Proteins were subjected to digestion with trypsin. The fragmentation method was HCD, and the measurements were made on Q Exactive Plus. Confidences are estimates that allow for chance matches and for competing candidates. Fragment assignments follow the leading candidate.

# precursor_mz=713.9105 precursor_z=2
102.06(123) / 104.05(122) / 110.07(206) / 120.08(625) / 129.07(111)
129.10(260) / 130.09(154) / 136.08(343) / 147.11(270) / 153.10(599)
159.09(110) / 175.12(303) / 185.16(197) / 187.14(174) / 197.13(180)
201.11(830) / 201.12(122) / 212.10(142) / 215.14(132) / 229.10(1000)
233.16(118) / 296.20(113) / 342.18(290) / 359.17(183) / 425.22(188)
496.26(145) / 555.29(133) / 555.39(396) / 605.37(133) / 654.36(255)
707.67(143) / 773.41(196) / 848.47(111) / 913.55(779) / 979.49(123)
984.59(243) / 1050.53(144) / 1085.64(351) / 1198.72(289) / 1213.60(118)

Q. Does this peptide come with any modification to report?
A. No, none.

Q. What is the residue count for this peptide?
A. The peptide has 13 residues.

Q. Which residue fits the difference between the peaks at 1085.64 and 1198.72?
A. The residue mass of leucine or isoleucine (L/I) is 113.08, which matches the gap of 113.08.

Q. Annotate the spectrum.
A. 229.10 [b2], 201.11 [a2], 913.55 [y8], 120.08 [imm. F], 555.39 [y5], 1085.64 [y10], 342.18 [b3], 1198.72 [y11], 147.11 [y1], 129.10 [y1-18], 654.36 [int PNFPVV], 984.59 [y9], 425.22 [b4-18], 359.17 [int PNF], 197.13 [int PV], 187.14 [int LT-28], 130.09 [y1-17], 496.26 [b5-18], 1050.53 [b10-18], 212.10 [int PN], 555.29 [int PNFPV], 215.14 [int LT], 104.05 [imm. M], 296.20 [int PVV]

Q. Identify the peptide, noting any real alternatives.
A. PMLTAPNFPVVIK
How sure: 0.99
Other candidates: none found

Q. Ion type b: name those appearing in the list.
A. b2 and b3.

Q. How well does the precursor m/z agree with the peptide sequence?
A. The calculated m/z is 713.9100, so the error is +0.7 ppm.

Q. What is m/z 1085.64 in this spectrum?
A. You are looking at y10 at m/z 1085.64, which corresponds to the last 10 residues (TAPNFPVVIK), charge 1+.